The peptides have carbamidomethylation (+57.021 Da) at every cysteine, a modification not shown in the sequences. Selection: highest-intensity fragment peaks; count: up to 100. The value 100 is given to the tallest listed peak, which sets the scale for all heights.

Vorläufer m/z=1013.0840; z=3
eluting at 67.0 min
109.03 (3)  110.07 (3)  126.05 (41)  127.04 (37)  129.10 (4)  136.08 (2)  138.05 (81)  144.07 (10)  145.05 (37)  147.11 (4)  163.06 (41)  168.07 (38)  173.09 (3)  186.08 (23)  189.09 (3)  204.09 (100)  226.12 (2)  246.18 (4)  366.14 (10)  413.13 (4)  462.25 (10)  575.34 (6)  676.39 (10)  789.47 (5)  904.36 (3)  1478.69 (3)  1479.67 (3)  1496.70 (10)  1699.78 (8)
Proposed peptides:
#1 EADDYN(HexNAc2Hex7)LTISEVK (highly likely)
Elemental formula: C122H197N17O71
Calculated monoisotopic mass: 3036.2327 Da
Intensity explained: 66%
Backbone bonds with an ion: 6 of 12
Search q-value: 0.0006
Protein match: Mucin-1 (Muc1, Q02496)
Protein's organism: Mus musculus
Observed mass: 3036.230 Da
Residues whose order the peaks leave open: E1-N6, S10-E11
Matched peaks: y1-H2O+ (129.10) | imm(Y) (136.08) | HexNAc fragment oxonium (138.05) | HexNAc fragment oxonium (144.07) | y1+ (147.11) | HexNAc-2H2O oxonium (168.07) | a2+ (173.09) | HexNAc-H2O oxonium (186.08) | HexNAc oxonium (204.09) | y2+ (246.18) | HexHexNAc oxonium (366.14) | b4-H2O+ (413.13) | y4+ (462.25) | y5+ (575.34) | y6+ (676.39) | y7+ (789.47) | b8-H2O+ (904.36) | Y0+ (1496.70) | Y1+ (1699.78)

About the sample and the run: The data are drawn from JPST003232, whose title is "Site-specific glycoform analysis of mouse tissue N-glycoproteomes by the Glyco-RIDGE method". The origin of the sample is Mus musculus. The sample: material: pancreas. Peptides were generated by digestion with trypsin. The instrument was LTQ Orbitrap Velos.